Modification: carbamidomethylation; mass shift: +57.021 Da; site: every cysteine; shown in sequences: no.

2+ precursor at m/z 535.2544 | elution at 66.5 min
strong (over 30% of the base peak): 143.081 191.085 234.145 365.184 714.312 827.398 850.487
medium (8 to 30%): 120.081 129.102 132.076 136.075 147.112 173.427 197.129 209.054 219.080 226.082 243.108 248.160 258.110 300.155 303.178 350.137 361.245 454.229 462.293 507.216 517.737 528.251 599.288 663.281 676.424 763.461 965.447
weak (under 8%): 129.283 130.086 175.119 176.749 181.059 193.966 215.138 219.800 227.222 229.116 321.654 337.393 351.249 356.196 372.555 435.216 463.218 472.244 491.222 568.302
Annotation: {"147.112": "y1", "234.145": "y2", "365.184": "y3", "528.251": "y4", "599.288": "y5", "714.312": "y6", "827.398": "y7", "243.108": "b2", "356.196": "b3", "129.102": "y1-H2O", "130.086": "y1-NH3", "226.082": "b2-NH3", "300.155": "LDA internal", "350.137": "DAY internal", "463.218": "LDAY internal", "136.075": "immonium Y"}
Peptide matches:
#1 NQLDAYMSK	0.99
Mods: none; Formula: C45H72N12O16S; Monoisotopic mass: 1068.4910 Da; Cleavages seen: 7 of 8; Organism: Homo sapiens; Neutral mass: 1068.494 Da; Peptide ends: one end was not made by the enzyme; Stretches of unproven order: N1-Q2

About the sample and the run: The sample originates from Homo sapiens. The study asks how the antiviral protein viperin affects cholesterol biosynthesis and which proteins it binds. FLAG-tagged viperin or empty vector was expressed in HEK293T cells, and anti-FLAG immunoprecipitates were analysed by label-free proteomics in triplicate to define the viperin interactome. Sample conditions: strain: HEK293T; material: cells; genotype: 3x-FLAG empty vector; treatment: anti-FLAG pull-down; extract: anti-FLAG immunoprecipitation. Digestion enzyme: trypsin. Note that the data were acquired on Orbitrap Fusion with HCD fragmentation.